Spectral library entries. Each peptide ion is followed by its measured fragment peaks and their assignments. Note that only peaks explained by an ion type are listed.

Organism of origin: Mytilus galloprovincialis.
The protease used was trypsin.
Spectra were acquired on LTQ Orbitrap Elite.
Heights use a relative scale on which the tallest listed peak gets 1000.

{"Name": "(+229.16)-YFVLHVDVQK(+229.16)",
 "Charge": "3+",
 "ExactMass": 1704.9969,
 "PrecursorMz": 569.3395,
 "mz": [110.071, 120.081, 136.076, 215.103, 230.170, 376.276, 393.234, 487.306, 504.335, 540.303, 603.403, 611.376, 639.372, 718.433, 724.462, 752.455, 817.503, 954.559],
 "h": [1000, 50, 107, 32, 357, 191, 121, 26, 152, 422, 175, 96, 676, 260, 51, 538, 122, 38],
 "assignment": ["imm H", "imm F", "imm Y", "internal-VD", "tag ion", "y1", "b1", "y2-NH3", "y2", "b2", "y3", "a3", "b3", "y4", "a4", "b4", "y5", "y6"]}
Confidence: 99%